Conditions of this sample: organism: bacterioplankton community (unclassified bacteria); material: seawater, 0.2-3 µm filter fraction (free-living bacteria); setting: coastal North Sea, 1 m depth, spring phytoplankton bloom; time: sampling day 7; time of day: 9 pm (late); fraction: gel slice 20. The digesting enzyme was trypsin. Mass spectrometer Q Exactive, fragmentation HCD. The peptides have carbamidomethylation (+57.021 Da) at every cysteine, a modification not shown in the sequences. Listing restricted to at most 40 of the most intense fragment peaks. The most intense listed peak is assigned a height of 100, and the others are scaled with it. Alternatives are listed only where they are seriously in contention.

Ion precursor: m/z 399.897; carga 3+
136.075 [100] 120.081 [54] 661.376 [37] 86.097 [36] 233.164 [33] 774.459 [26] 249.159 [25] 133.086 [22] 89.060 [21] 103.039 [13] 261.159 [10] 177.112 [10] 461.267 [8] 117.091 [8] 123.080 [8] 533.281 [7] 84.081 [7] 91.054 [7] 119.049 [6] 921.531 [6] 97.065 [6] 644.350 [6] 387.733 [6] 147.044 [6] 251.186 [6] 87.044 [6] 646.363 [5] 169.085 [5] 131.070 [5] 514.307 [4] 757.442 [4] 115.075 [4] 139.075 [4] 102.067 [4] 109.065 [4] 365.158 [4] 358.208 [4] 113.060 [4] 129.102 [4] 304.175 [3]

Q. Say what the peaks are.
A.
- y3+ +PNK, 358.208
- y4+ +R, 514.307
- y5+ +F, 661.376
- y6+ +L, 774.459
- y6++, 387.733
- y7+ +F, 921.531
- y7++, 461.267
- y1-H2O+, 129.102
- y5-NH3+, 644.350
- a2+, 249.159
- internal-LF-CO, 233.164
- internal-LF, 261.159
- internal-FR, 304.175
- immonium K-NH3, 84.081
- immonium L/I, 86.097
- immonium F, 120.081
- immonium Y, 136.075

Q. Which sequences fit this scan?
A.
1) YLFLFRPNK, very strong

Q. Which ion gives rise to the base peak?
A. The peak at m/z 136.075 comes from immonium Y, that is, the immonium ion of tyrosine.

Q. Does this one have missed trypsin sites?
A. Zero missed sites.

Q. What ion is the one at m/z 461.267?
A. m/z 461.267, ion y7++, the last 7 residues (FLFRPNK), charge 2+.

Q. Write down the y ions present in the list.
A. y3, y4, y5, y6 and y7.